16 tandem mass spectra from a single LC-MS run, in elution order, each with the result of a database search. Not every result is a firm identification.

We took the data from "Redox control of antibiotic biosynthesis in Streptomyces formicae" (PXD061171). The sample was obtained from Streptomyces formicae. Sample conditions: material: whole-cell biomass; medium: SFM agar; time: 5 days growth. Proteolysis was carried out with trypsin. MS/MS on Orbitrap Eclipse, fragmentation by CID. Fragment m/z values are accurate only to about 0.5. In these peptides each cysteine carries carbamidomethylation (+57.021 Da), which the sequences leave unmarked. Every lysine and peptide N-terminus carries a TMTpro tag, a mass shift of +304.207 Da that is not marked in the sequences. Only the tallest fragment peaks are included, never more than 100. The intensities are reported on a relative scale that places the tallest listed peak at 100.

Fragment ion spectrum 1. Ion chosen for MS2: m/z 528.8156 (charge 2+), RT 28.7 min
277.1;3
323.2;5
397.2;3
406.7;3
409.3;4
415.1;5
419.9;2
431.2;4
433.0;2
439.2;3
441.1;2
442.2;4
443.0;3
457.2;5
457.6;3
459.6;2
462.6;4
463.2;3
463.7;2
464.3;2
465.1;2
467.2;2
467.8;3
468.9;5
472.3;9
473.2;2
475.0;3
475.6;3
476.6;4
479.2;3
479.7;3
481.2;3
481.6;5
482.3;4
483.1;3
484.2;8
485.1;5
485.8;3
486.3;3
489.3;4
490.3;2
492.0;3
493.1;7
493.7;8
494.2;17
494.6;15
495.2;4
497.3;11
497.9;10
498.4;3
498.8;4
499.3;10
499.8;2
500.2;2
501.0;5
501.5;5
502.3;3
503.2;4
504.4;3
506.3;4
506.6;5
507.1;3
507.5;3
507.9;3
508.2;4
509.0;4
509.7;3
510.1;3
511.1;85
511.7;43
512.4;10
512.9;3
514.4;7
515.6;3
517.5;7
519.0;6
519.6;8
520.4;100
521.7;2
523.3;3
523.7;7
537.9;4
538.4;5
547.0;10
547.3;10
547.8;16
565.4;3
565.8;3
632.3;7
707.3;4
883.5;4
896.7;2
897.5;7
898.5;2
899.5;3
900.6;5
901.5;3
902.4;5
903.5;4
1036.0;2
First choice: no reliable match

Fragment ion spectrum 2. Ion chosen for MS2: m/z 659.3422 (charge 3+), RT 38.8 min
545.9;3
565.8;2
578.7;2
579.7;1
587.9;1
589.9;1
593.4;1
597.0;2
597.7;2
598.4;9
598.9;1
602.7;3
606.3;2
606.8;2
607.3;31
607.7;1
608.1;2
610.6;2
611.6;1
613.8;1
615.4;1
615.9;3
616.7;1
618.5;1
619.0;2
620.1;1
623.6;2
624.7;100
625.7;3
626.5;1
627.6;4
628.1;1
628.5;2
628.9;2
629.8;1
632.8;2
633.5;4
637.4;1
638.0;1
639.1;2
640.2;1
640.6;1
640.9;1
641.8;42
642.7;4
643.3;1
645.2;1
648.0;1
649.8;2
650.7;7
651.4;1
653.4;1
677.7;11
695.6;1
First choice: no peptide assigned

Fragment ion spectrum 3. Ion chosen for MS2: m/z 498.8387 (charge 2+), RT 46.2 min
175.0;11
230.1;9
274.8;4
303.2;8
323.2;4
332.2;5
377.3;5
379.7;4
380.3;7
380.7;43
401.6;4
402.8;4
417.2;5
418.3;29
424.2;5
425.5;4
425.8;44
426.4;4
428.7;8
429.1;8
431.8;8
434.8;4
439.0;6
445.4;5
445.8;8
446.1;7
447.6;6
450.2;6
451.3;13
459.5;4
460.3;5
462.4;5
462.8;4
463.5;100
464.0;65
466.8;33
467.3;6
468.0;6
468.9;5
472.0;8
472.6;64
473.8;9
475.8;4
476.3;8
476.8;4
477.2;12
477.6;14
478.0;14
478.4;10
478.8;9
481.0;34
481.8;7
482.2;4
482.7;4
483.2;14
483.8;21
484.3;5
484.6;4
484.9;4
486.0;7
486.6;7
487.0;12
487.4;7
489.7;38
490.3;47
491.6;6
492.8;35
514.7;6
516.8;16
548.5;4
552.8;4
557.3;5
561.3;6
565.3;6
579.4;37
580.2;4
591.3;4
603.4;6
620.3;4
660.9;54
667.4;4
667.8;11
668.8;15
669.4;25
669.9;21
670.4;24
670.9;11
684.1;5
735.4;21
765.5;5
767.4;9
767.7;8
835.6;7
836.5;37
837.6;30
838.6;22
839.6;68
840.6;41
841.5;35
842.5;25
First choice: no reliable match

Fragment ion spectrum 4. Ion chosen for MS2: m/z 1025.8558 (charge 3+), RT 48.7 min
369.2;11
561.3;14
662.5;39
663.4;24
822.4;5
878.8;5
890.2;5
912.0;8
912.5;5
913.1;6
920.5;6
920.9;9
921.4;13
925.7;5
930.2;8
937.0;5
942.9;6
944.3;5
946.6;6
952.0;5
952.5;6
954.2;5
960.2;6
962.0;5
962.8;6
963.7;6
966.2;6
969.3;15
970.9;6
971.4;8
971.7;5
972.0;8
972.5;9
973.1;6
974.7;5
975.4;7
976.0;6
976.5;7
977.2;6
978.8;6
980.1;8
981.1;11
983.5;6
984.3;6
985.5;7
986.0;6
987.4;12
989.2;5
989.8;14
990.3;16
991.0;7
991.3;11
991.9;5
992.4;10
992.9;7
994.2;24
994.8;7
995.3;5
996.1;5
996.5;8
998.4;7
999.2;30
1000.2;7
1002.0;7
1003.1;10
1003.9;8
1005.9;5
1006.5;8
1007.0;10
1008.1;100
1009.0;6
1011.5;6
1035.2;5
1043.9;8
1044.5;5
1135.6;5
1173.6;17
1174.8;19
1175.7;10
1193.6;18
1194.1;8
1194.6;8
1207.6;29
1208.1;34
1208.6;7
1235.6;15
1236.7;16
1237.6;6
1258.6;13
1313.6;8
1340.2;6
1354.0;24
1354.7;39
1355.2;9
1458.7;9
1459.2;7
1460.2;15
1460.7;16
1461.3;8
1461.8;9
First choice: unassigned

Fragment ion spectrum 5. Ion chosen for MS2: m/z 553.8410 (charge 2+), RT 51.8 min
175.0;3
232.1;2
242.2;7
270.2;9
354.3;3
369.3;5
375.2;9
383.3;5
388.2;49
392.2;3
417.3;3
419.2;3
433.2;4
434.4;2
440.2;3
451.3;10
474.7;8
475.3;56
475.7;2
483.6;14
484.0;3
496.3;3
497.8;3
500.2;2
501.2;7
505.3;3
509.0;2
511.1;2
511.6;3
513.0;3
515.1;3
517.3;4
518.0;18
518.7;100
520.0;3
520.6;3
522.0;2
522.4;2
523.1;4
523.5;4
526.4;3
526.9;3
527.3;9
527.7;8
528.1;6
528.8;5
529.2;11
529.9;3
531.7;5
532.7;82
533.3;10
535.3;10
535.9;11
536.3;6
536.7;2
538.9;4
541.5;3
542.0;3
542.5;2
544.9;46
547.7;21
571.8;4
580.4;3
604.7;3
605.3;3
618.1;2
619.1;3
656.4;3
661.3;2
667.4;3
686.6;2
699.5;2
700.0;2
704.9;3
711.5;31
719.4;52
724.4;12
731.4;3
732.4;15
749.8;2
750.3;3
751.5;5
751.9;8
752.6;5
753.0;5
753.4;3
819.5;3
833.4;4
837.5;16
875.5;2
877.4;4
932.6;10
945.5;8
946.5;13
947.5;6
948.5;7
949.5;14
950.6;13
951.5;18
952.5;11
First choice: unassigned

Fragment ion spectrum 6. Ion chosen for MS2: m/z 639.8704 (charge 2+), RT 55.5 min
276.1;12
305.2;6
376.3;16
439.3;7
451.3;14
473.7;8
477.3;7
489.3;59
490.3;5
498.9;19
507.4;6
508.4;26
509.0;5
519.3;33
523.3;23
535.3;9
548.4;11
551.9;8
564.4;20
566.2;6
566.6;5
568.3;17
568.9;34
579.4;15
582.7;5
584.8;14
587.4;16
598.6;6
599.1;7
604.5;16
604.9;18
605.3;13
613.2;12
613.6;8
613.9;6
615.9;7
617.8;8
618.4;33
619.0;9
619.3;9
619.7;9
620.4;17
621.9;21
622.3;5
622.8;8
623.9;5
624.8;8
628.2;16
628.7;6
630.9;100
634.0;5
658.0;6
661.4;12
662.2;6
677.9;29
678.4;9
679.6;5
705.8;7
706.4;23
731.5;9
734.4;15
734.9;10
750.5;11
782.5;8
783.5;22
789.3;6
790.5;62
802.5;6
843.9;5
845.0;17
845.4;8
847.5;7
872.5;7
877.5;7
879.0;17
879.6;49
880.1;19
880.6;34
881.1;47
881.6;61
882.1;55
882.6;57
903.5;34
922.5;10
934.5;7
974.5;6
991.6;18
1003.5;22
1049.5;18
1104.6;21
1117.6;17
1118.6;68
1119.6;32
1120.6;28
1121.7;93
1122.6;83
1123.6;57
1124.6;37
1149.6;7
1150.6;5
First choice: unknown

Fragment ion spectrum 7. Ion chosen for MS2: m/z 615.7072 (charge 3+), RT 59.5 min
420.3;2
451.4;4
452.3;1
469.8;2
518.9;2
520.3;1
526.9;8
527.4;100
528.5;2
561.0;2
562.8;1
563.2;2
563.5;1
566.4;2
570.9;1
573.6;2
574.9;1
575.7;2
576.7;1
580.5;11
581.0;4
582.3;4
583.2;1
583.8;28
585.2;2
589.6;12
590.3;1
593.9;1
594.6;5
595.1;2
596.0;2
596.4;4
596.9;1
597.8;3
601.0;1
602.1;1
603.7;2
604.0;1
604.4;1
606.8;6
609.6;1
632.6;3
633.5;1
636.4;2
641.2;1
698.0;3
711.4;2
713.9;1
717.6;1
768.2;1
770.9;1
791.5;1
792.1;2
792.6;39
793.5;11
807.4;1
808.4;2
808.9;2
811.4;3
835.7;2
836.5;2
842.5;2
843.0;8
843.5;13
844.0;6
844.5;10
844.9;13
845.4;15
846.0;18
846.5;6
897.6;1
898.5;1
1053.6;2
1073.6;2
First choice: NSKDPLMK
Match probability: 70%
Other possibilities: anything else - 30%
Ions assigned: 451.4: y1+; 452.3: y1+ iso1; 527.4: b4++; 582.3: y2+; 583.2: y2+ iso1; 632.6: b6++; 698.0: b7++; 792.6: y4+; 793.5: y4+ iso1

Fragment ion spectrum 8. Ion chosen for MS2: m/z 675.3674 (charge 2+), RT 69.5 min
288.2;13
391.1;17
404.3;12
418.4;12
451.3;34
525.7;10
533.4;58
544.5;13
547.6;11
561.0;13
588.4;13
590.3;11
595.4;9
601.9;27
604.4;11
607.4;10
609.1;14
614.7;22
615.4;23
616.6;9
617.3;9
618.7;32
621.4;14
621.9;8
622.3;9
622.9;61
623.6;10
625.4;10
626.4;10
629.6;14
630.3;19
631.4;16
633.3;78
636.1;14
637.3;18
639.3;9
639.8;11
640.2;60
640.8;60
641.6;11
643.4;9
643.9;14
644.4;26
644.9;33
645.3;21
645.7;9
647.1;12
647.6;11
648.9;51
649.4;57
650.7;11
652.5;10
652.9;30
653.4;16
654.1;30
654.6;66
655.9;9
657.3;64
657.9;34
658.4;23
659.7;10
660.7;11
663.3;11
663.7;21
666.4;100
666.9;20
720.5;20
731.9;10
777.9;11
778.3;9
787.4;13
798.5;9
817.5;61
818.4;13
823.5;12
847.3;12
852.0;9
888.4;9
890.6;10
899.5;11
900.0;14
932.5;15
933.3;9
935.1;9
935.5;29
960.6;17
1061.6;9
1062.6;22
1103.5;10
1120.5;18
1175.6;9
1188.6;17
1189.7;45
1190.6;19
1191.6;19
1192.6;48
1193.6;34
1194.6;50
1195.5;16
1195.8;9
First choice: LDHFAWTR
Match probability: 35%
Other possibilities: anything else - 65%
Ions assigned: 418.4: b1+; 533.4: y4+ or b2+; 652.5: b3-H2O+; 666.4: precursor-H2O++; 817.5: y6+; 818.4: y6+ iso1; 888.4: b5+; 932.5: y7+; 933.3: y7+ iso1; 1175.6: b7+

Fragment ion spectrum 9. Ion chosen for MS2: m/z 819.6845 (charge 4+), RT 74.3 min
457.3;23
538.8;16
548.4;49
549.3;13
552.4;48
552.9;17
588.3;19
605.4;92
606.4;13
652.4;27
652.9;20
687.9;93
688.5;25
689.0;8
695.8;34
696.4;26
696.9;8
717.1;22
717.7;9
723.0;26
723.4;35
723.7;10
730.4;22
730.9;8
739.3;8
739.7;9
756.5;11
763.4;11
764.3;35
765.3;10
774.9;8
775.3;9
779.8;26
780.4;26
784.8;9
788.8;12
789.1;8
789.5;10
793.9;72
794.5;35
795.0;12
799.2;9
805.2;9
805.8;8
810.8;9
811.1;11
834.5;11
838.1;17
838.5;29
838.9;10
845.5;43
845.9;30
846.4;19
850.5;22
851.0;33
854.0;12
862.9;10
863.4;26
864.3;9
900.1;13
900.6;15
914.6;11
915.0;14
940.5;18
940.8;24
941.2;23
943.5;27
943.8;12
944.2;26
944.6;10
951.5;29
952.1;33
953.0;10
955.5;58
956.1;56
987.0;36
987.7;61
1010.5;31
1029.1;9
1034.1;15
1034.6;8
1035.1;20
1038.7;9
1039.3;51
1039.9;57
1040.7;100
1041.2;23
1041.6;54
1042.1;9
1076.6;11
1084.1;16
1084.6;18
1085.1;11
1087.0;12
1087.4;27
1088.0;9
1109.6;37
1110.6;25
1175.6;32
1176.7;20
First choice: none found

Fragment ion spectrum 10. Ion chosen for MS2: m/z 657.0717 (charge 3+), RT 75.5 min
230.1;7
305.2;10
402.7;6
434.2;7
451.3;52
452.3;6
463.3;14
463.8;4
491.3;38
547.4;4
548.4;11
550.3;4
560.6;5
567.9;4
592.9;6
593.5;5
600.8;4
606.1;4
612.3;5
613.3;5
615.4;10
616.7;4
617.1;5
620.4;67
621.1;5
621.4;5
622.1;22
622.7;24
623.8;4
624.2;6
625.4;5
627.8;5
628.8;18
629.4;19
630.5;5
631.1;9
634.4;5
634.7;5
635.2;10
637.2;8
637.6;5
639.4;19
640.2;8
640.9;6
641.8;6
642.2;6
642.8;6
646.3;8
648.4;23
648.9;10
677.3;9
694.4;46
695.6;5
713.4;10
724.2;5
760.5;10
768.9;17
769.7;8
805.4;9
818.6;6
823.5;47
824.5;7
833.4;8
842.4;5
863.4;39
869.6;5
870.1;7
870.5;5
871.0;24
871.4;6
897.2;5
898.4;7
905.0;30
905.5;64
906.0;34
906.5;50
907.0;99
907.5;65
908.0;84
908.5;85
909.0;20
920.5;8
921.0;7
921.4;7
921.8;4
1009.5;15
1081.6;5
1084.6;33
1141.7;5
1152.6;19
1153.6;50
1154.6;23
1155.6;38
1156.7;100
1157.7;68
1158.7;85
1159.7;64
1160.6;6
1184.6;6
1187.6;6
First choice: EITRPIIEYVK
Match probability: 75%
Other possibilities: anything else - 25%
Ions assigned: 434.2: b1+; 451.3: y1+; 452.3: y1+ iso1; 547.4: b2+; 550.3: y2+; 620.4: a3+; 629.4: b8++; 648.4: b3+; 713.4: y3+; 768.9: y10++; 842.4: y4+

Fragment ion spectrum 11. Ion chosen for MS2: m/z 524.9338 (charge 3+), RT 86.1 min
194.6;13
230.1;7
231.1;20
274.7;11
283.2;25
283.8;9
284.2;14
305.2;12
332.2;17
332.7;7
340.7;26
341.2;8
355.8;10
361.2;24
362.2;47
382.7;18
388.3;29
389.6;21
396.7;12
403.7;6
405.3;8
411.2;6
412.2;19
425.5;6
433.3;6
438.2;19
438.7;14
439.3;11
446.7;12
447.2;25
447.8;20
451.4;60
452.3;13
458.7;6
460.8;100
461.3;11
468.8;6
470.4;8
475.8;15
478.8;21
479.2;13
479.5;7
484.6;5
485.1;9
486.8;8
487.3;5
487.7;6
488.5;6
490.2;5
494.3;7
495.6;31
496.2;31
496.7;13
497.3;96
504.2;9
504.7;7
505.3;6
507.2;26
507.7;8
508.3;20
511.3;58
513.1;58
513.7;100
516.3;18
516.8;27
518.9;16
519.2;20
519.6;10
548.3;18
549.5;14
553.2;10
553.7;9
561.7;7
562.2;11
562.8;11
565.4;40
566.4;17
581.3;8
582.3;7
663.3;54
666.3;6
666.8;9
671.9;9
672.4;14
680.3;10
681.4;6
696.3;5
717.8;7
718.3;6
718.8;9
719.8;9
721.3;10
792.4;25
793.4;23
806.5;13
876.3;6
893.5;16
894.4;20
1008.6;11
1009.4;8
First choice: no peptide assigned

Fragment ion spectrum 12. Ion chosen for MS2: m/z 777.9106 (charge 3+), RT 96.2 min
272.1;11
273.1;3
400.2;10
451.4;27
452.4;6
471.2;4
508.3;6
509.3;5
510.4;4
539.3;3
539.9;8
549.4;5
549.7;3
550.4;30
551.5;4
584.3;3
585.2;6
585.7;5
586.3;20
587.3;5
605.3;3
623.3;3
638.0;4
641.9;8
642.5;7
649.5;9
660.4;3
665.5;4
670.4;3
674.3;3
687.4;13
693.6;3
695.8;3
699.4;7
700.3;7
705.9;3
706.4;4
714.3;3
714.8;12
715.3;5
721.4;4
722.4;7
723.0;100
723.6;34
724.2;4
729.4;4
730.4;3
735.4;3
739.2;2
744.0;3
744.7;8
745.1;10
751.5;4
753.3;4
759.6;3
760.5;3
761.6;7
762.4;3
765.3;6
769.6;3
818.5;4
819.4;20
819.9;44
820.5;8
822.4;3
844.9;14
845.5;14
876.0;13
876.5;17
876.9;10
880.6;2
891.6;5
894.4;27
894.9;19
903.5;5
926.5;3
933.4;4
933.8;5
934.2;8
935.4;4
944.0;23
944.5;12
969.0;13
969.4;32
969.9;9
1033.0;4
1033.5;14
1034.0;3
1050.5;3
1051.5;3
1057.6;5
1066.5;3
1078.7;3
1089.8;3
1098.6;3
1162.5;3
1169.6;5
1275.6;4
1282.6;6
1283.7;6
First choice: no reliable match

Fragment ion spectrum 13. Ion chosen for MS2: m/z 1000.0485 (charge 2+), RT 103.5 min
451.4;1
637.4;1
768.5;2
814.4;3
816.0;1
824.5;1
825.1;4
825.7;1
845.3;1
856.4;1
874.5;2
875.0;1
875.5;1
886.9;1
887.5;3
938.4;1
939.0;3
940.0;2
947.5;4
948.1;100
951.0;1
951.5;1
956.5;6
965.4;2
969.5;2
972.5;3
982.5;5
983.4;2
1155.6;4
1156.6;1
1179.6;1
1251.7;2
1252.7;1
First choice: unassigned

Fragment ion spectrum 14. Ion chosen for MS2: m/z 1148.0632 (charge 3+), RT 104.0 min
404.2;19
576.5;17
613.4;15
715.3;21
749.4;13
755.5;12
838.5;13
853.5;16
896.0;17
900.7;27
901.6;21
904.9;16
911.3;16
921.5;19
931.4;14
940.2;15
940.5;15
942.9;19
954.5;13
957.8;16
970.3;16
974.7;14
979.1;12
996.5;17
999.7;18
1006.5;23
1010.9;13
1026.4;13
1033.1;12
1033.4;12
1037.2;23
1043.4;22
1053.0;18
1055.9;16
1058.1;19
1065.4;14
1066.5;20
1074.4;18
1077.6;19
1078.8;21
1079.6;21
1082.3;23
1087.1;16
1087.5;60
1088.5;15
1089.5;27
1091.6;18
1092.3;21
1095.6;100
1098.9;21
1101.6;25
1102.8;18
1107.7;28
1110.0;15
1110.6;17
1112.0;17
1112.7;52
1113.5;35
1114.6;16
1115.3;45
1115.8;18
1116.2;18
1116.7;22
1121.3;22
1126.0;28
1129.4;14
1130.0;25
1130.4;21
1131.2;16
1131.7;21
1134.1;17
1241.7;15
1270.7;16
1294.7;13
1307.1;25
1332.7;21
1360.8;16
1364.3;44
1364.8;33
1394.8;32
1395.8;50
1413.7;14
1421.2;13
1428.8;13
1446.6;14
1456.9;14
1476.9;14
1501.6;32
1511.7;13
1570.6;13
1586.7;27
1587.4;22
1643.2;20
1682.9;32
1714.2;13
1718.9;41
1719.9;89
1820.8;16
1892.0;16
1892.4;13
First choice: unidentified

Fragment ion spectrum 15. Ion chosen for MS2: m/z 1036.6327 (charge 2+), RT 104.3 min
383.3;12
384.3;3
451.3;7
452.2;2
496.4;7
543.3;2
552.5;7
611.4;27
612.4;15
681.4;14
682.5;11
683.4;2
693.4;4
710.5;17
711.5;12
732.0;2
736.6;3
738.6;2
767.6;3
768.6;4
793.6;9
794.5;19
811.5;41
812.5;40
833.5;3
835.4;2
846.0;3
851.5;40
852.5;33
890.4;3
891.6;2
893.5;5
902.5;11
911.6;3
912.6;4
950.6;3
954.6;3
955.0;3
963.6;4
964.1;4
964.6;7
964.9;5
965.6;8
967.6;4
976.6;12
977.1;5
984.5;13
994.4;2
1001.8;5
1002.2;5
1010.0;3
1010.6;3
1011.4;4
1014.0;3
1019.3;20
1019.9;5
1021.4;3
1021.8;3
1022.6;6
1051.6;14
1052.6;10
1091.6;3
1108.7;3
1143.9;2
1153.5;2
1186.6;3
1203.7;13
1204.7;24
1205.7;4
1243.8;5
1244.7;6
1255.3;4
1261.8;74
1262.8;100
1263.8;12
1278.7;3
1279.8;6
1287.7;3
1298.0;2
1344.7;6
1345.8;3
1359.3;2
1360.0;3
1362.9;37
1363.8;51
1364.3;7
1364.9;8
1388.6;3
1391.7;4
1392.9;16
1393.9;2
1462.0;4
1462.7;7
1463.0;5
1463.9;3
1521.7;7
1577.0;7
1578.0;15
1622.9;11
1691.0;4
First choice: no confident match

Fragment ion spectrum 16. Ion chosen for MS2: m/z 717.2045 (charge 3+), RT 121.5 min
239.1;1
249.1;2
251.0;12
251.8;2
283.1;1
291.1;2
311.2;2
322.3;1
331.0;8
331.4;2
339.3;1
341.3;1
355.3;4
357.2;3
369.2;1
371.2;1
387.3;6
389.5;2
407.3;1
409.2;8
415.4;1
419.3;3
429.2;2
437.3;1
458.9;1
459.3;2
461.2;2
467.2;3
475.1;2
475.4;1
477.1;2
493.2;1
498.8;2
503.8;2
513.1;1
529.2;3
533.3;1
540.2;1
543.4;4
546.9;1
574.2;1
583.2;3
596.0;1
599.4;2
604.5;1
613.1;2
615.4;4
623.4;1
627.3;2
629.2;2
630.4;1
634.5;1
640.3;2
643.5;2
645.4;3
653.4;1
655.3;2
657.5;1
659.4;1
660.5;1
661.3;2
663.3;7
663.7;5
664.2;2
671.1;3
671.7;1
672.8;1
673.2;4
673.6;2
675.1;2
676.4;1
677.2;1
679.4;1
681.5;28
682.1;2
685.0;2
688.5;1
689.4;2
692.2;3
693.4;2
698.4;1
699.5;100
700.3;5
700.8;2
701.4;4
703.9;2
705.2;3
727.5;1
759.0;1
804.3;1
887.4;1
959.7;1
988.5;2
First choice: unidentified